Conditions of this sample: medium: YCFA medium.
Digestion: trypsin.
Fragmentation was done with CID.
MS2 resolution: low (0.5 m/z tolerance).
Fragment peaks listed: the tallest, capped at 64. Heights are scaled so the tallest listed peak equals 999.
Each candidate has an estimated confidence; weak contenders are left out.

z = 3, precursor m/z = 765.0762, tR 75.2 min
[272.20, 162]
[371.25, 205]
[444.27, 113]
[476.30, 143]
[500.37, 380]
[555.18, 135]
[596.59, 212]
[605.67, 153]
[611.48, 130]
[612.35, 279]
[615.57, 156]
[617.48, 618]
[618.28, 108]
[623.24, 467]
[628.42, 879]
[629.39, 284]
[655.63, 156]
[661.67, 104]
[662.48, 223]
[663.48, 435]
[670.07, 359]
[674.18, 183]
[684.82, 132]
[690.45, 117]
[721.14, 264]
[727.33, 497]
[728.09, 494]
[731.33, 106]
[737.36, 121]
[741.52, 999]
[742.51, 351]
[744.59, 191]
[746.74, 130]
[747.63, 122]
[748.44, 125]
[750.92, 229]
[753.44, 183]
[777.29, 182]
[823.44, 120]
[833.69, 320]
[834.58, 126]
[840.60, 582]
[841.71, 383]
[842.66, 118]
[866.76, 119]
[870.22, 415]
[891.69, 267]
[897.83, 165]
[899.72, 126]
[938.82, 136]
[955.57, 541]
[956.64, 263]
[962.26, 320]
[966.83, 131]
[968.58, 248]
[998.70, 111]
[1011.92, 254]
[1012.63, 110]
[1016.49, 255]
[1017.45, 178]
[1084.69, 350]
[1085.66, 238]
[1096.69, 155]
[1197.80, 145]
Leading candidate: [Gln->pyro-Glu]-QLSDQGKLDKLEDVLQEVPR - firm, 99%
Chemical formula: C99H165N27O35
Theoretical neutral mass: 2292.1961 Da
Explained intensity: 62%
Bond coverage: 14 of 19
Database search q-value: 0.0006
Protein match: Oxaloacetate decarboxylase, alpha subunit (SAMN02745229_02299, A0A1M5ZJA4)
Protein's organism: Butyrivibrio fibrisolvens
Order taken from the database: Q1-D4, K7-L8, P19-R20
Labelled peaks: 272.20 is y2+, 500.37 is y4+, 628.42 is y5+, 741.52 is y6+, 840.60 is y7+, 955.57 is y8+, 1084.69 is y9+, 1197.80 is y10+, 663.48 is y11++, 721.14 is y12++, 870.22 is y15++, 623.24 is y16+++, 612.35 is b6+, 968.58 is b9+, 1096.69 is b10+, 605.67 is b11++, 670.07 is b12++, 727.33 is b13++, 833.69 is b15++, 897.83 is b16++, 962.26 is b17++, 1011.92 is b18++, 596.59 is b11-H2O++, 371.25 is y3+ or y6++, 777.29 is b14++ or y13++, 629.39 is y5+ 13C, 742.51 is y6+ 13C, 956.64 is y8+ 13C, 1085.66 is y9+ 13C